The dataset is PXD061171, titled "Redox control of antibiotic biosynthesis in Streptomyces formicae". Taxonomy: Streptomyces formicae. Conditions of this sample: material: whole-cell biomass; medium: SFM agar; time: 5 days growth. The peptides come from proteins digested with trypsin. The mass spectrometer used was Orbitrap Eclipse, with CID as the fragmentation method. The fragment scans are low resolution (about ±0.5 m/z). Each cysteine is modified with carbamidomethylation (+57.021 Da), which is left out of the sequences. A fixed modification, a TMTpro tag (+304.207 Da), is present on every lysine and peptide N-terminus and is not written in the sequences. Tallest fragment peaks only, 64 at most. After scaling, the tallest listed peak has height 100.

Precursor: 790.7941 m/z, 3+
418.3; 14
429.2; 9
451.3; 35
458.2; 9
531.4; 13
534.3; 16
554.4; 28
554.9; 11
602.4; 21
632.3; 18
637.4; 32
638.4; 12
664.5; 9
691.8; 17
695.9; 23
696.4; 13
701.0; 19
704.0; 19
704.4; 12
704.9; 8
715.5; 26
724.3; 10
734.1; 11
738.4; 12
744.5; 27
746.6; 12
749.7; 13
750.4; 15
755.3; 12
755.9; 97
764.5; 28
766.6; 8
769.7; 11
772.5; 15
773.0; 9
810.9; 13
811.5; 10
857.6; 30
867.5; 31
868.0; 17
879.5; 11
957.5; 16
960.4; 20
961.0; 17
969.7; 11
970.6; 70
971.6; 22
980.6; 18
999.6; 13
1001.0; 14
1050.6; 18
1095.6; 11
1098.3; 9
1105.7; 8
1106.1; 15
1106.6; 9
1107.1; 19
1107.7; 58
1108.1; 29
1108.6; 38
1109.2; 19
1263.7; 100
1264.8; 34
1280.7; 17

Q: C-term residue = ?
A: Lysine, i.e. K.

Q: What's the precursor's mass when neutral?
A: The m/z less the proton mass (1.00728), all multiplied by 3, is 2369.360 Da.

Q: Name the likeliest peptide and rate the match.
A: {"TGAPILLHPADTELWK": "99%"}

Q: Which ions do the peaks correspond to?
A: 1263.7 [y8+] | 970.6 [b7+] | 1107.7 [b8+] | 451.3 [y1+] | 1264.8 [y8+ isotope] | 637.4 [y2+] | 867.5 [b14++] | 857.6 [b6+] | 554.4 [b8++] | 744.5 [b5+] | 695.9 [b11++] | 971.6 [b7+ isotope] | 701.0 [y9++] | 632.3 [y8++] | 980.6 [y5+] | 534.3 [b3+] | 750.4 [y3+] | 810.9 [b13++] | 746.6 [b12++] | 879.5 [y4+] | 1095.6 [y6+]

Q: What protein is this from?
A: Hydrolase in cluster with formaldehyde/S-nitrosomycothiol reductase MscR (KY5_7791, A0A291QM78), residues 92 to 107.

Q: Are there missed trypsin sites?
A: Missed cleavages: none.

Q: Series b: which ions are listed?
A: b3, b5, b6, b7, b8, b11, b12, b13 and b14.